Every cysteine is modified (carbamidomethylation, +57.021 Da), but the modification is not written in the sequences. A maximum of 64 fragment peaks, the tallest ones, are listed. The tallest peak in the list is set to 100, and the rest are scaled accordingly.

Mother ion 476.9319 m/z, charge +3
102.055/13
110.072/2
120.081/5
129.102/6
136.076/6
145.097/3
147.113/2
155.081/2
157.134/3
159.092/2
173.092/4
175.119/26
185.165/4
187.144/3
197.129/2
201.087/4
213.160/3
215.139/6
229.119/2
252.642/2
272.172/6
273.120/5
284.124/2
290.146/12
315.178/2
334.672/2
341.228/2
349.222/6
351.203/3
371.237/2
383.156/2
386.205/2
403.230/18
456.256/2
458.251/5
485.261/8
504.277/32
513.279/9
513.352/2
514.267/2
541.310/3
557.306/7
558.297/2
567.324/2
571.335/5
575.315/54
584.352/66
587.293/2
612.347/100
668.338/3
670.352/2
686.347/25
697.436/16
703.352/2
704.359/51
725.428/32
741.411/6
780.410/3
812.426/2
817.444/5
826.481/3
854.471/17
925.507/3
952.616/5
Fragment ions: 102.055 [immonium E], 145.097 [AT-CO internal], 155.081 [AT-H2O internal], 157.134 [a2], 173.092 [AT internal], 175.119 [y1], 185.165 [VI-CO internal], 187.144 [TL-CO internal], 197.129 [TL-H2O internal], 201.087 [EA internal], 213.160 [VI internal], 215.139 [TL internal], 229.119 [LD internal], 252.642 [y4²⁺], 273.120 [y2-NH3], 290.146 [y2], 341.228 [b3], 386.205 [y3-NH3], 403.230 [y3], 456.256 [b4], 504.277 [y4], 513.279 [b5], 557.306 [y5-H2O], 575.315 [y5], 584.352 [a6], 612.347 [b6], 686.347 [y6-H2O], 697.436 [a7], 704.359 [y6], 725.428 [b7], 817.444 [y7], 826.481 [a8], 854.471 [b8], 925.507 [b9]
Peptide: AIRDGVIEATLDR
Confidence: 99%
Close rivals: nothing close
Mods: none
Formula: C60H105N19O21
Monoisotopic mass: 1427.7732 Da
Precursor error: +0.4 ppm
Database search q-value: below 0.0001
Protein: PCI domain-containing protein (SMACR_03664, A0A8S9A1V5)
Location: 456-468

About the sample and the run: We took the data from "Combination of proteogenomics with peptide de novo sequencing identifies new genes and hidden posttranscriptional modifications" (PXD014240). Taxon: Sordaria macrospora. Sample conditions: strain: R19027 (wild type); genotype: wild type; genome: PRJNA391581; material: mycelium; time: 7 days; medium: BMM liquid medium; method: trypsin digestion, pH 8. Digestion enzyme: trypsin.